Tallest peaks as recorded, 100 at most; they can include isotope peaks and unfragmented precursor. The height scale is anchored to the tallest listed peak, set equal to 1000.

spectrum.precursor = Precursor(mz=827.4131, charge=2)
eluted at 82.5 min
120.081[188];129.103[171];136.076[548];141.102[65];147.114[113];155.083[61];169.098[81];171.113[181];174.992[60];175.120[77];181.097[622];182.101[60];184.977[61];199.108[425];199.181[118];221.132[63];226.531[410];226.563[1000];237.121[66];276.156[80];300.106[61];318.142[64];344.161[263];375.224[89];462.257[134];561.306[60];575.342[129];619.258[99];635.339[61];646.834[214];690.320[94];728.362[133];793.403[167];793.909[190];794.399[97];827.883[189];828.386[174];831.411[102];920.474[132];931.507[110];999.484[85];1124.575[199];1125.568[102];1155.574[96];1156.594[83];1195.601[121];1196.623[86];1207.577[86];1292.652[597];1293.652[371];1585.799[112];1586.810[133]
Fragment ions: y1 147.11; y2 276.16; y3 375.22; y4 462.26; y5 575.34; y8 920.47; y10 1124.58; y11 1195.60; y12 1292.65; y12++ 646.83; y13++ 728.36; b2 199.11; y1-H2O 129.10; b2-H2O 181.10; b3-H2O 344.16; a2 171.11; PA-CO internal 141.10; PA internal 169.10; PAGFMD internal 619.26; Imm-F 120.08; Imm-Y 136.08; b2-H2O iso1 182.10; y10 iso1 1125.57; y12 iso1 1293.65
Proposed peptides:
- PTYPAGFMDVISVEK - 99%
Formula: C76H116N16O23S | Theoretical neutral mass: 1652.8120 Da | Error: -0.2 ppm | Protein: 40S ribosomal protein S4 (FOMPIDRAFT_1022605, S8EEK6) | Location: 62-76 | Measured neutral mass: 1652.812 Da | Specificity: one end was not made by the enzyme | Residues whose order the peaks leave open: P1-T2, G6-F7, M8-V10

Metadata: Sample species: Fomitopsis pinicola. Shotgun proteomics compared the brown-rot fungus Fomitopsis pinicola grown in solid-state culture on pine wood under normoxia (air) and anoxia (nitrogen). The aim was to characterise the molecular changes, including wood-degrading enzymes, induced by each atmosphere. Proteins were subjected to digestion with trypsin. Which instrument? Orbitrap Exploris 480.